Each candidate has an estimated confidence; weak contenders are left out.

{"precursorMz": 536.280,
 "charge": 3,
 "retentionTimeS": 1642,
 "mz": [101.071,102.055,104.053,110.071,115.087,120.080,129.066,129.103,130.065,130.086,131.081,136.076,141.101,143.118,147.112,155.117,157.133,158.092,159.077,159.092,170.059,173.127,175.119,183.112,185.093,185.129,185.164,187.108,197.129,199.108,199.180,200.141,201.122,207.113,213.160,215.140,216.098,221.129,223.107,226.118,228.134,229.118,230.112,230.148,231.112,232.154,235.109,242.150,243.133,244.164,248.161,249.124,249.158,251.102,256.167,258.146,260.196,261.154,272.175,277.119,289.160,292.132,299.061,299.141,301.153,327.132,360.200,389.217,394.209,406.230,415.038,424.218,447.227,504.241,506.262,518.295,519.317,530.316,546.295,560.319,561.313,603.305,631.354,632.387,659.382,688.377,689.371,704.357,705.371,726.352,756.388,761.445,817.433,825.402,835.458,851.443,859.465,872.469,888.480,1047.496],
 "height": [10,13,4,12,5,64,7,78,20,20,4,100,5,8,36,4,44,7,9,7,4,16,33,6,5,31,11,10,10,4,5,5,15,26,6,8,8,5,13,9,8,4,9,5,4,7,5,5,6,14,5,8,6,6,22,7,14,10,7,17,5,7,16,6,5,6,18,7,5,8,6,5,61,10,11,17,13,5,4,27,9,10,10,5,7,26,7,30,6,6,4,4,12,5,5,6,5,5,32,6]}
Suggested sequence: TKYYISYGALSANR (prob. 99%)
Modifications: none
Molecular formula: C73H111N19O22
Intensity explained: 25%
Cleavages seen: 9 of 13
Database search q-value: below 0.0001
Stretches of unproven order: T1-K2, Y3-S6
Matched peaks:
136.076,imm Y
158.092,y1-17
175.119,y1
230.148,b2
242.150,int GAL
289.160,y2
292.132,int YGA
360.200,y3
447.227,y4
560.319,y5
631.354,y6
688.377,y7
756.388,b6
851.443,y8
1047.496,b9

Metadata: The sample derives from Arabidopsis thaliana. The sample: strain: Col-0; material: seedling nuclei; time: 15-day-old seedlings; medium: MS medium with 1% sucrose; extract: nuclear protein extract. Enzymatic digestion was performed using trypsin. Measured on Q Exactive Plus.